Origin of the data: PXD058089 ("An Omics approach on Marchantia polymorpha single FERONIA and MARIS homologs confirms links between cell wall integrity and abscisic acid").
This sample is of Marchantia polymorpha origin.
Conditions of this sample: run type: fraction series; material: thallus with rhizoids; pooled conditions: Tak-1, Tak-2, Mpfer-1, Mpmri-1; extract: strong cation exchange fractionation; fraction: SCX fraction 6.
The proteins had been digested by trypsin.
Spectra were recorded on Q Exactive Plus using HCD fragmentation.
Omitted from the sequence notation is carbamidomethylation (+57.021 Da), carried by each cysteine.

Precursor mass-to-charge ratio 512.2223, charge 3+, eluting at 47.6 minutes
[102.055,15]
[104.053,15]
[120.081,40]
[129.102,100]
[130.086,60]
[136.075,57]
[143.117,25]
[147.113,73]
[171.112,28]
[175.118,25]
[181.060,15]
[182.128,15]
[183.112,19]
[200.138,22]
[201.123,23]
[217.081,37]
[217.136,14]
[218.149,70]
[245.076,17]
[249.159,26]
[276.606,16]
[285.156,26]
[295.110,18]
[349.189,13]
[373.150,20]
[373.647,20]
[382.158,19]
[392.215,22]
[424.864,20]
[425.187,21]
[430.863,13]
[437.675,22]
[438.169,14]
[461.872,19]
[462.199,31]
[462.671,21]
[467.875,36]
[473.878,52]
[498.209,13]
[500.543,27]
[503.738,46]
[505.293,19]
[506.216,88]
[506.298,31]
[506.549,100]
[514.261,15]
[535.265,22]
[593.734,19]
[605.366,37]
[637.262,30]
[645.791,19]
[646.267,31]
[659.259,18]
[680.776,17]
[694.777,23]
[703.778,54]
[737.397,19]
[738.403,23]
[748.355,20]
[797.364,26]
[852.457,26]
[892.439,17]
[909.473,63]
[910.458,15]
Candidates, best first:
1. DELREENVYMAK and a calcium ion in place of two protons (+37.947 Da), position not fixed by the fragments - 0.90
Marked peaks: 147.113: y_1 | 218.149: y_2 | 349.189: y_3 | 645.791: y_10^2 | 430.863: y_10^3 | 473.878: y_11^3 | 245.076: b_2 | 514.261: b_4 | 462.671: b_7^2 | 593.734: b_9^2 | 659.259: b_10^2 | 694.777: b_11^2 | 129.102: y_1-H2O | 130.086: y_1-NH3 | 200.138: y_2-H2O | 201.123: y_2-NH3 | 437.675: y_7-H2O^2 | 438.169: y_7-NH3^2 | 217.081: a_2 | 506.216: precursor-H2O^3 | 506.549: precursor-NH3^3 | 102.055: imm E | 104.053: imm M | 136.075: imm Y